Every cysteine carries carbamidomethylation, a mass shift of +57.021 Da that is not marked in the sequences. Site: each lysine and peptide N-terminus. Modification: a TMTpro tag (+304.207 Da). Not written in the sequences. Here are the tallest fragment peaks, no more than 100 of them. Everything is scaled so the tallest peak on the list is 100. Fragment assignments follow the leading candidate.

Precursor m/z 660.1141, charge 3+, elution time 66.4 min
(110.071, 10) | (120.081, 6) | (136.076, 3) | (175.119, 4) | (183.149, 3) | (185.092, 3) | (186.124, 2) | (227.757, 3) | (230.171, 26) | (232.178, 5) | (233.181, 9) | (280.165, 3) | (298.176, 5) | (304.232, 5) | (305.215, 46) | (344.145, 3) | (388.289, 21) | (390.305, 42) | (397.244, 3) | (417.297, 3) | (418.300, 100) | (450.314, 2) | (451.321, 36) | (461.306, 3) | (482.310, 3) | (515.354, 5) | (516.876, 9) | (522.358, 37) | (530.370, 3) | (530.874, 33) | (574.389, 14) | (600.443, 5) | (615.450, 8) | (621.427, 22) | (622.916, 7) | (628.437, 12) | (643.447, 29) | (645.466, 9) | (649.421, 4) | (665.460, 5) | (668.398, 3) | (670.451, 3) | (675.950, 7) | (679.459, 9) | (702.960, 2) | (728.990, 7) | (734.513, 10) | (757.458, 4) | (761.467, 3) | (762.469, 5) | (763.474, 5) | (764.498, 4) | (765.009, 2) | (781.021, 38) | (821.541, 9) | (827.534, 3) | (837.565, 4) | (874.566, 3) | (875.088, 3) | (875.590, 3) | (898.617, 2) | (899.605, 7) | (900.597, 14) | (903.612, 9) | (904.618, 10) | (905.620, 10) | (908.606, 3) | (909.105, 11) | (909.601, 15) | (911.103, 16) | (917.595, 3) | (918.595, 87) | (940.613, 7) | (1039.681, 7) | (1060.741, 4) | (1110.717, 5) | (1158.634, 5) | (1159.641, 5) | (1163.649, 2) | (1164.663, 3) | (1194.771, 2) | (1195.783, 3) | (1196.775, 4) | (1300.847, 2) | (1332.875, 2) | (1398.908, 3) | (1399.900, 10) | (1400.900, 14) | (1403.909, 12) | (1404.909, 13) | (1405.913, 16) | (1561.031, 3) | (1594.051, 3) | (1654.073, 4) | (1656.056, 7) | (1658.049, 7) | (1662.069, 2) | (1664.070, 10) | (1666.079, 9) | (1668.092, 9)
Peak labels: 451.321 y1 | 522.358 y2 | 621.427 y3 | 734.513 y4 | 821.541 y5 | 918.595 y6 | 675.950 y7++ | 1561.031 y9 | 781.021 y9++ | 418.300 b1 | 515.354 b2 | 628.437 b3 | 1060.741 b4 | 530.874 b4++ | 622.916 b6++ | 679.459 b7++ | 728.990 b8++ | 1332.875 y7-H2O | 670.451 b7-H2O++ | 390.305 a1 | 600.443 a3 | 185.092 int PS | 280.165 int PSL-H2O | 298.176 int PSL | 397.244 int PSLV | 643.447 int PLK | 827.534 int PLKPS | 940.613 int PLKPSL | 305.215 cleaved tag
Putative IDs:
1. LPLKPSLVAK	99%
Chemical formula: C75[13C]21H167N15[15N]6O21; Monoisotopic mass: 1977.3172 Da; Precursor mass error: +1.6 ppm; Intensity explained: 56%; Taxon: Homo sapiens; Residues whose order the peaks leave open: none

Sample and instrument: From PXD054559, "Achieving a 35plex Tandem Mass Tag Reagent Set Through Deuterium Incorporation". In terms of species, the sample is from Homo sapiens. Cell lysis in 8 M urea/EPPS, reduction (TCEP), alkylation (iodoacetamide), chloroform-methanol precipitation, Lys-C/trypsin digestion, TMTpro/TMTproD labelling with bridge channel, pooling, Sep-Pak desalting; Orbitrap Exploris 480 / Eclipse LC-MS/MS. Recorded for this sample: material: cells. Enzyme: trypsin. The spectra were recorded with HCD fragmentation.